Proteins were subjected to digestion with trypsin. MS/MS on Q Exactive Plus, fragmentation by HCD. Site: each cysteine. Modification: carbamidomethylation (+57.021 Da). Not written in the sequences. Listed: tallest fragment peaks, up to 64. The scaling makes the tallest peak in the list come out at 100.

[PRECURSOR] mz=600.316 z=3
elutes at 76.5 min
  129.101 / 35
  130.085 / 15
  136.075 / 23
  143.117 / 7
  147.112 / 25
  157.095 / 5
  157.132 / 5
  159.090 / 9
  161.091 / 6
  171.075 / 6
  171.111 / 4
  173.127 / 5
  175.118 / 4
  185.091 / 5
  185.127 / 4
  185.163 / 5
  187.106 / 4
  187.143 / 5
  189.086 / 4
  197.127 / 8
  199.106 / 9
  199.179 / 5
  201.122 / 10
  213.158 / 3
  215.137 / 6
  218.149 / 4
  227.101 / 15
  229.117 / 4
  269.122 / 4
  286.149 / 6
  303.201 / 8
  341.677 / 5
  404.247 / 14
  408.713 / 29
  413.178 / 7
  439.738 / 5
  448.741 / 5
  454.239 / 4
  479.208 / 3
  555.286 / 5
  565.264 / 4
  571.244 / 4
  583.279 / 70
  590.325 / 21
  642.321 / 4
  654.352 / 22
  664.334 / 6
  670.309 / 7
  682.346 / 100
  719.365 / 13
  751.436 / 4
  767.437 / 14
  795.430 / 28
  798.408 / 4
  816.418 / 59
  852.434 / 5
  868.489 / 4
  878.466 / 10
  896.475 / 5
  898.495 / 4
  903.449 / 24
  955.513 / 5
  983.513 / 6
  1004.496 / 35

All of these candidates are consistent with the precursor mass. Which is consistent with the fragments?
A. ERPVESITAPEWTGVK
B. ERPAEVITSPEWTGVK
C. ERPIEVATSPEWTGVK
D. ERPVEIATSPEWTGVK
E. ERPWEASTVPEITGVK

Answer: B, ERPAEVITSPEWTGVK. Matched b and y ions: 9 for A, 18 for B, 14 for C, 14 for D and 4 for E.

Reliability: high
Interpreted peaks:
147.112	y1
303.201	y3
404.247	y4
590.325	y5
719.365	y6
816.418	y7
408.713	y7++
903.449	y8
1004.496	y9
286.149	b2
454.239	b4
583.279	b5
682.346	b6
341.677	b6++
795.430	b7
896.475	b8
448.741	b8++
983.513	b9
129.101	y1-H2O
130.085	y1-NH3
798.408	y7-H2O
269.122	b2-NH3
565.264	b5-H2O
664.334	b6-H2O
878.466	b8-H2O
439.738	b8-H2O++
555.286	a5
654.352	a6
767.437	a7
955.513	a9
157.095	GV internal
161.091	TS-CO internal
171.075	TS-H2O internal
185.091	SP internal
185.163	VI-CO internal
187.143	IT-CO internal
189.086	TS internal
197.127	IT-H2O internal
199.106	PE-CO internal
201.122	EV-CO internal
213.158	VI internal
215.137	IT internal
227.101	PE internal
229.117	EV internal
413.178	PEW internal
571.244	PEWTG internal
159.090	imm(W)